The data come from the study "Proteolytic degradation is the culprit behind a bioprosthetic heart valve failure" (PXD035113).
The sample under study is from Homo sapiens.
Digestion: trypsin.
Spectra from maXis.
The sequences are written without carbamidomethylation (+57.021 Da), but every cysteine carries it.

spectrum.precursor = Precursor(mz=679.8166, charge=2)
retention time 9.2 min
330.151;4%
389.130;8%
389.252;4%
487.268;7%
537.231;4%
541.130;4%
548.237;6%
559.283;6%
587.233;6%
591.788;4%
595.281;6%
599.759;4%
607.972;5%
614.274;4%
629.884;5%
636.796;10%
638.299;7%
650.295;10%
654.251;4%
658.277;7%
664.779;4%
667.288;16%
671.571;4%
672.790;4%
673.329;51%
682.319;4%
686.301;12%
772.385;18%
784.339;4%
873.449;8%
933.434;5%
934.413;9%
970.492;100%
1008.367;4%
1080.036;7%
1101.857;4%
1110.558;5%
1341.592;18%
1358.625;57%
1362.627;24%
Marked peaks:
y4	487.268
y6	673.329
y7	772.385
y8	873.449
y9	970.492
b4	389.130
b6	587.233
b7	686.301
precursor	1358.625
Leading candidate: TDGDPTVGETNPR
Probability: 0.85
Other candidates: another sequence or form (0.15)
Theoretical neutral mass: 1357.6110 Da
Precursor error: +5.6 ppm
Intensity explained: 57%
Bond coverage: 5 of 12
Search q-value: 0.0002
Protein: Inter-alpha-trypsin inhibitor heavy chain H4 (ITIH4, Q14624)
Position in protein: 384-396
Neutral mass: 1357.619 Da